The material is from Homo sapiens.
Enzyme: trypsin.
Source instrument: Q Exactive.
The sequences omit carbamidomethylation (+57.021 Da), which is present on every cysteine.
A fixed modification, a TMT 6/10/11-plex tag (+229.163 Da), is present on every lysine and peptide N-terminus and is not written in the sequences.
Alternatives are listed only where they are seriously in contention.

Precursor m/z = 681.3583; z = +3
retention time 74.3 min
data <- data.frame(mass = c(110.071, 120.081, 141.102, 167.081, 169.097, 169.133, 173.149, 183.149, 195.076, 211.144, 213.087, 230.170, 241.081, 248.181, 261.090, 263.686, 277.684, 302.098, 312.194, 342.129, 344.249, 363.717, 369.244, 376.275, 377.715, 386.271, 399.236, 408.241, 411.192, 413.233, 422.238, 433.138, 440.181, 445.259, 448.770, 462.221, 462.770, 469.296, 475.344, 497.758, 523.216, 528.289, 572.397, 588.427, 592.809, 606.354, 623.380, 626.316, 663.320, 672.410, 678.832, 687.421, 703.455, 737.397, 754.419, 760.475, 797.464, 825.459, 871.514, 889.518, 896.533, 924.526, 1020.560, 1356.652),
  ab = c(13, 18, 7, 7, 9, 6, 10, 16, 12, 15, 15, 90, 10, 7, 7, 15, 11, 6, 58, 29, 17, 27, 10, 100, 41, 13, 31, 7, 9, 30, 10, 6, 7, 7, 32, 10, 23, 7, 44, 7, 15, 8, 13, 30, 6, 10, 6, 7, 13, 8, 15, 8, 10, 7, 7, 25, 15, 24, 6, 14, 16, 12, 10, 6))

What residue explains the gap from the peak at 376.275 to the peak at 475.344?
They sit 99.069 apart, and that matches valine (V) (residue mass 99.068).

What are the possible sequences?
RPAS[Phospho]MAVMEGDLVK
Match probability: 99%
Competing matches: nothing close

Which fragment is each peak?
ion	m/z
y1	376.275
y2	475.344
y3	588.427
y4	703.455
y5	760.475
y6	889.518
y6++	445.259
y7	1020.560
b1	386.271
b3++	277.684
b6++	462.221
y6-H2O	871.514
b4-H3PO4	623.380
b4-H3PO4++	312.194
b5-H3PO4	754.419
b5-H3PO4++	377.715
b6-H3PO4	825.459
b6-H3PO4++	413.233
b7-H3PO4	924.526
b7-H3PO4++	462.770
b8-H3PO4++	528.289
b9-H3PO4++	592.809
b11-H3PO4	1356.652
b11-H3PO4++	678.832
internal-PA-CO	141.102
internal-PA	169.097
internal-ME	261.090
internal-EGD	302.098
internal-MEGD	433.138
whole tag	230.170

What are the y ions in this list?
y1, y2, y3, y4, y5, y6 and y7.